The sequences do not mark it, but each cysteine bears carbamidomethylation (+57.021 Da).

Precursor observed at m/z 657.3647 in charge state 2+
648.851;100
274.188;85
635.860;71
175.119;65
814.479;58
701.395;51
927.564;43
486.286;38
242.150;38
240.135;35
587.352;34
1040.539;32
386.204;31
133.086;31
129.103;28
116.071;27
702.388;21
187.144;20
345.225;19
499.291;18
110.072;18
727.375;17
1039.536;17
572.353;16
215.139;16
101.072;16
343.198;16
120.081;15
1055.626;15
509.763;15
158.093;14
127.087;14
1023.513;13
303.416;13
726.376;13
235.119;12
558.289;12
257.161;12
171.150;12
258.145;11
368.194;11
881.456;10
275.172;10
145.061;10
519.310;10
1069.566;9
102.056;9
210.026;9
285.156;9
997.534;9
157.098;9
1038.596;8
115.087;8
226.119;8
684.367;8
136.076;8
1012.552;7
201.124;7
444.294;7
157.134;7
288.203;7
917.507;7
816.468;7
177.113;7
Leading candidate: (carb)-ALDRLDALEVR
Probability: 0.85
Modified residues: carbamylation on the N-terminus | Elemental formula: C55H96N18O19 | Precursor mass error: +3.8 ppm | Species: Candidatus Nitrospira | Neutral mass: 1312.715 Da | Order not shown by the fragments: A1-D3, R4-D6, A7-E9
Marked peaks:
imm. E: 102.056
y1-NH3: 158.093
y1: 175.119
y2-NH3: 257.161
y2: 274.188
y3-NH3: 386.204
y8++: 486.286
y4-NH3: 499.291
y5: 587.352
parent-NH3++: 648.851
y6-H2O: 684.367
b6: 727.375
b9-NH3: 1023.513
b9: 1040.539
y9-NH3: 1069.566

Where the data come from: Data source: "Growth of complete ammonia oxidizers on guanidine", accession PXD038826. Sample organism: Candidatus Nitrospira inopinata. Enzyme: trypsin. Data were collected with HCD fragmentation on Q Exactive HF.